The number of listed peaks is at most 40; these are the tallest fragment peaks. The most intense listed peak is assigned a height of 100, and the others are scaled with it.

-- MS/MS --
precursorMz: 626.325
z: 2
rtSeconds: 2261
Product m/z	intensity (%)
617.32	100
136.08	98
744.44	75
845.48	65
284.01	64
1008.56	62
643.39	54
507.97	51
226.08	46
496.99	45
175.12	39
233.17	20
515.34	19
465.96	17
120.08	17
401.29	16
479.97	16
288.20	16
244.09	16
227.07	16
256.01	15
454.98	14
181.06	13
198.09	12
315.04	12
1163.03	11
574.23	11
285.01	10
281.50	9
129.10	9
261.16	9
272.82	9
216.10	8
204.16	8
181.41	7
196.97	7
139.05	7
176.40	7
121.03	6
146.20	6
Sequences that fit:
#1 QDYTTQNLIR [99%]
Chemical formula: C53H86N16O19; Matched intensity: 61%; Backbone bonds with an ion: 8 of 9; Protein: Immunoglobulin alpha Fc receptor (FCAR, P24071); Residues: 221-230; Order not shown by the fragments: Q1-D2
Peaks accounted for: {"y1": 175.12, "y2": 288.20, "y3": 401.29, "y4": 515.34, "y5": 643.39, "y6": 744.44, "y7": 845.48, "y8": 1008.56, "b2": 244.09, "b2-H2O": 226.08, "b2-NH3": 227.07, "a2": 216.10, "parent-H2O^2": 617.32, "imm. Y": 136.08}

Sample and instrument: Sample species: Homo sapiens. The peptide ions were fragmented by HCD.